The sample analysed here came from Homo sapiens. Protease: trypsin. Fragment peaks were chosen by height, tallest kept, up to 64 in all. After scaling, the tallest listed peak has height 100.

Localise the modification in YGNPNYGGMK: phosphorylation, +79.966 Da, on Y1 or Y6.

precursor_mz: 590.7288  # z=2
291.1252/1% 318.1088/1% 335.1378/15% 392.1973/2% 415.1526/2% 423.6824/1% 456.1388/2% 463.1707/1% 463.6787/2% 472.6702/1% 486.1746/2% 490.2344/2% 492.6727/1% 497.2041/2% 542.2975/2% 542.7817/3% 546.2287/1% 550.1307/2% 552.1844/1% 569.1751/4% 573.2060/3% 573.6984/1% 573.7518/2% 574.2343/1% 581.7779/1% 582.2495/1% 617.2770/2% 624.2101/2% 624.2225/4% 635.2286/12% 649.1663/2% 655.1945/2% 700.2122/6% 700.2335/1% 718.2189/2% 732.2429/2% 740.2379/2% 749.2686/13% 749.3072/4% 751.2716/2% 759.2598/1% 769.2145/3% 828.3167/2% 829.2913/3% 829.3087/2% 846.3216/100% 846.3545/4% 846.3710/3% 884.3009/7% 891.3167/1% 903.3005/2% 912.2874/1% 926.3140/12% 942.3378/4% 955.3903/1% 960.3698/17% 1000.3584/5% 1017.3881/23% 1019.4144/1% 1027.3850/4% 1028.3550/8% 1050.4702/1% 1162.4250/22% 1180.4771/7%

The assignment to Y6 agrees with y7 at 846.3216, y8 at 960.3698 and y9 at 1017.3881, while the assignment to Y1 does not. Answer: Y6 (YGNPNY[+79.9663]GGMK).

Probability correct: 0.99
Assignments:
- y4, 392.1973
- y5, 635.2286
- y6, 749.2686
- y7, 846.3216
- y8, 960.3698
- y9, 1017.3881
- b3, 335.1378
- b5, 546.2287
- b8, 903.3005
- y6-NH3, 732.2429
- y7-NH3, 829.2913
- y7-NH3++, 415.1526
- y9-NH3, 1000.3584
- b3-NH3, 318.1088
- internal NPNY[+79.9663], 569.1751